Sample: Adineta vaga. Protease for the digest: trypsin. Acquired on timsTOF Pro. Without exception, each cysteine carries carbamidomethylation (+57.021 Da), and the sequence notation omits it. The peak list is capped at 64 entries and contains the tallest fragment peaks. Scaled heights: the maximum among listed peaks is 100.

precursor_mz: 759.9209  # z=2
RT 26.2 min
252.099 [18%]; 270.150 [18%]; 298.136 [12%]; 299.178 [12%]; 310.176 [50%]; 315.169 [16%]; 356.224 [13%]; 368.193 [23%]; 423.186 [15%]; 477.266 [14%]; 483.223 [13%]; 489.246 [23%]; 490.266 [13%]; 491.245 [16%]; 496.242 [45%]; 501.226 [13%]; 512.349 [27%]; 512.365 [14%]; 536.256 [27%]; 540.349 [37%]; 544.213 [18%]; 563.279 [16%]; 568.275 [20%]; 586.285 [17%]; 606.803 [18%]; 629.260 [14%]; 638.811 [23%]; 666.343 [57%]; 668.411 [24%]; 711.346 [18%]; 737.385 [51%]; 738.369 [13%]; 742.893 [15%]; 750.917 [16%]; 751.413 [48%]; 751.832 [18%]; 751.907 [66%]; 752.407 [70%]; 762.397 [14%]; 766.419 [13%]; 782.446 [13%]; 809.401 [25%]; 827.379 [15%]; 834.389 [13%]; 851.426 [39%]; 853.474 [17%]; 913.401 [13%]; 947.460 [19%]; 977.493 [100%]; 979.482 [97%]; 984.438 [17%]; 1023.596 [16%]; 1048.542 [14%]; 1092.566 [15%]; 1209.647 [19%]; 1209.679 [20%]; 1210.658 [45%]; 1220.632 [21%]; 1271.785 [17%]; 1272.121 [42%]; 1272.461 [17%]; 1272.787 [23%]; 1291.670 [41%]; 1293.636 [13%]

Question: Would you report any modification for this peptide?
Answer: No, none to report.

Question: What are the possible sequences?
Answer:
* KVAQIQNAGLGEYK (confidence 0.99)

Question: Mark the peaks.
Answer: y2 at 310.176; y4 at 496.242; b5 at 540.349; y6 at 666.343; b6 at 668.411; y7 at 737.385; precursor-H2O++ at 750.917; precursor-NH3++ at 751.413; b7 at 782.446; y8-NH3 at 834.389; y8 at 851.426; b8 at 853.474; y9 at 979.482; b10 at 1023.596; y10 at 1092.566; b12 at 1209.647; y11 at 1220.632; y12 at 1291.670

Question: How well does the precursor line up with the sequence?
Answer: Theoretical m/z 759.9174; mass error +4.6 ppm.

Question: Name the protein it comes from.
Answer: Pre-mRNA-splicing factor ISY1 homolog (EDS130_LOCUS15573, A0A814HY04, Adineta ricciae), residues 58 to 71 (shared; other genes: 6).